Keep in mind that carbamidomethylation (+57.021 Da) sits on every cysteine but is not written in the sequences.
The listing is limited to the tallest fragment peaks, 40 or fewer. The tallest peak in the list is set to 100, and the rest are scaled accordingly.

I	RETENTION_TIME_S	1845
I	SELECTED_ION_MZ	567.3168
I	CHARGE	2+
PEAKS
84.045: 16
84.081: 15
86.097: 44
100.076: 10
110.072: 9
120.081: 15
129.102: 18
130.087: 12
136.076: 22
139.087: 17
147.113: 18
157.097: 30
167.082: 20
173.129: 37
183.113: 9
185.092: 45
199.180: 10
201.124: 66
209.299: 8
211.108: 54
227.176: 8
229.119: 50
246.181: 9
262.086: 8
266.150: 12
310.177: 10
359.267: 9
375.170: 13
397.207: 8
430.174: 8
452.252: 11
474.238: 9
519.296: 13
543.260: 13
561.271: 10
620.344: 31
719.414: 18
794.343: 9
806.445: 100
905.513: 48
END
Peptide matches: {"[+26.0157]-TTVSVTCLVK": "medium, 80%"}
Observed mass: 1132.619 Da
Ions assigned:
806.445 y7
201.124 a2
211.108 b2-H2O
229.119 b2
905.513 y8
86.097 immonium L/I
620.344 y5
129.102 y1-H2O
719.414 y6
147.113 y1
84.081 immonium K-NH3
375.170 TCL internal
519.296 y4
130.087 y1-NH3
310.177 b3-H2O
100.076 a1
474.238 VTCL internal
246.181 y2
359.267 y3
397.207 b4-H2O
262.086 TC internal

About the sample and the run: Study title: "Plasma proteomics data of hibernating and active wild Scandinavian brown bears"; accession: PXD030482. The material is from Ursus arctos arctos. Plasma proteomics of wild subadult Scandinavian brown bears sampled during hibernation (winter) and in the active state (summer). Paired winter and summer samples from the same bears allow identification of proteins linked to hibernation physiology. Sample conditions: material: blood plasma (EDTA); extract: 50K MWCO filter permeate. The protein sample was treated with trypsin for digestion. Instrument: Q Exactive HF (fragmentation by HCD).